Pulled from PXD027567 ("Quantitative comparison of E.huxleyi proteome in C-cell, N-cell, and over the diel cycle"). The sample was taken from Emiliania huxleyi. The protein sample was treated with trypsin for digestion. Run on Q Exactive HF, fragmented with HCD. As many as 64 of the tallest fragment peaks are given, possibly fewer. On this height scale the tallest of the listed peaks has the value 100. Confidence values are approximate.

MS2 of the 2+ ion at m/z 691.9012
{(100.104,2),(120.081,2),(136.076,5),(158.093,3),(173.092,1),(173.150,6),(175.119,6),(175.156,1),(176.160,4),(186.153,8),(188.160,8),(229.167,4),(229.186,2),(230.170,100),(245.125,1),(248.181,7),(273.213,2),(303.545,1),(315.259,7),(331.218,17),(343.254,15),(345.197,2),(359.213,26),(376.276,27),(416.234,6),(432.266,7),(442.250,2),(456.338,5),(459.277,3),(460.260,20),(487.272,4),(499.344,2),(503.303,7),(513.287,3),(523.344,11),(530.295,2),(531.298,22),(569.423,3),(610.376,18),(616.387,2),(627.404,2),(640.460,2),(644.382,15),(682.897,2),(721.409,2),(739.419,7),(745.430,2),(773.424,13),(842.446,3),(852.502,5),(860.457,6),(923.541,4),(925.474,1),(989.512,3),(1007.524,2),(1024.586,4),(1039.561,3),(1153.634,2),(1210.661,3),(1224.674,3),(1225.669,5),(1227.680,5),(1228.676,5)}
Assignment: (+229.16)-ETALESFK(+229.16) (99%)
Precursor error: +1.4 ppm
Explained intensity: 71%
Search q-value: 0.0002
From protein: Uncharacterized protein (EMIHUDRAFT_464972, R1BPC9)
Species: Emiliania huxleyi
Residues the ladder does not order: none
Fragment ions:
m/z 120.081: imm F
m/z 173.092: internal TA
m/z 230.170: whole tag
m/z 331.218: a1
m/z 359.213: b1
m/z 376.276: y1
m/z 432.266: a2
m/z 442.250: b2-H2O
m/z 460.260: b2
m/z 503.303: a3
m/z 513.287: b3-H2O
m/z 523.344: y2
m/z 531.298: b3
m/z 610.376: y3
m/z 616.387: a4
m/z 644.382: b4
m/z 682.897: p-H2O(2+)
m/z 721.409: y4-H2O
m/z 739.419: y4
m/z 745.430: a5
m/z 773.424: b5
m/z 842.446: b6-H2O
m/z 852.502: y5
m/z 860.457: b6
m/z 923.541: y6
m/z 989.512: b7-H2O
m/z 1007.524: b7
m/z 1024.586: y7